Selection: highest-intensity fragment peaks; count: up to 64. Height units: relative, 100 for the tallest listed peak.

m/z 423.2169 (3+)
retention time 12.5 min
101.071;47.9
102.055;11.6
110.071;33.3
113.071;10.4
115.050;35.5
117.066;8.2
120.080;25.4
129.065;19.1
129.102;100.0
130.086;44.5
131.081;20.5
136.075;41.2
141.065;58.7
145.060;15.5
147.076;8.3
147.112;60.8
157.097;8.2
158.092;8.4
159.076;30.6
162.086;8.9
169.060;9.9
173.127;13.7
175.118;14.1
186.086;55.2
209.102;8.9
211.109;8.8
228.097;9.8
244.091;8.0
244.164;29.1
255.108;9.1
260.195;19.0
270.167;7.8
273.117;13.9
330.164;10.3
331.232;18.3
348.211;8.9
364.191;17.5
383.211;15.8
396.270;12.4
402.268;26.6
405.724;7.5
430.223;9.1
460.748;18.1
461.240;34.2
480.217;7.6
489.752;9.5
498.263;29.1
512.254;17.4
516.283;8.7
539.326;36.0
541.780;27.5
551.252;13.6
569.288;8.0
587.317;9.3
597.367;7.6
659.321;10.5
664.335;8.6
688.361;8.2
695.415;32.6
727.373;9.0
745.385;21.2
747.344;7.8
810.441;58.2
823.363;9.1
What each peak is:
| m/z | ion |
|---|---|
| 101.07 | Q immonium |
| 110.07 | H immonium |
| 115.05 | b_2 |
| 117.07 | internal-SG-CO |
| 129.07 | internal-GA |
| 129.10 | y_1-H2O |
| 130.09 | y_1-NH3 |
| 131.08 | internal-AS-CO |
| 141.07 | internal-AS-H2O |
| 145.06 | internal-SG |
| 147.11 | y_1 |
| 157.10 | internal-GV |
| 158.09 | a_3 |
| 159.08 | internal-AS |
| 186.09 | b_3 |
| 209.10 | internal-HA |
| 244.09 | internal-QD |
| 255.11 | b_4-H2O |
| 260.20 | y_2 |
| 270.17 | y_5^2 |
| 273.12 | b_4 |
| 331.23 | y_3 |
| 348.21 | y_7^2 |
| 402.27 | y_4 |
| 405.72 | y_8^2 |
| 460.75 | y_9-H2O^2 |
| 461.24 | y_9-NH3^2 |
| 489.75 | y_10-NH3^2 |
| 498.26 | y_10^2 |
| 539.33 | y_5 |
| 541.78 | y_11^2 |
| 695.42 | y_7 |
| 810.44 | y_8 |
Top hit: GGASGQDGVHAALK - secure
Modified residues: none; Molecular formula: C52H86N18O19; Calculated monoisotopic mass: 1266.6317 Da; Share of listed intensity explained: 70%; Observed mass: 1266.629 Da; Peptide ends: one end was not made by the enzyme; Order not fixed by the main ion series: G5-Q6, G8-V9

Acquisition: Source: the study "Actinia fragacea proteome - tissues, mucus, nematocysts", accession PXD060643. The sample was sourced from Actinia fragacea. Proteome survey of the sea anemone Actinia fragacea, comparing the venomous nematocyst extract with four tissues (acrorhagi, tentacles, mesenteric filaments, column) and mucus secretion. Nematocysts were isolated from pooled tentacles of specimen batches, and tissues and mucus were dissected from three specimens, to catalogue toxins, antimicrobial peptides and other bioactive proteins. The sample: extract: SDT buffer protein extract, trypsin digest. Digested with trypsin. How were the spectra acquired? On Q Exactive HF, using HCD.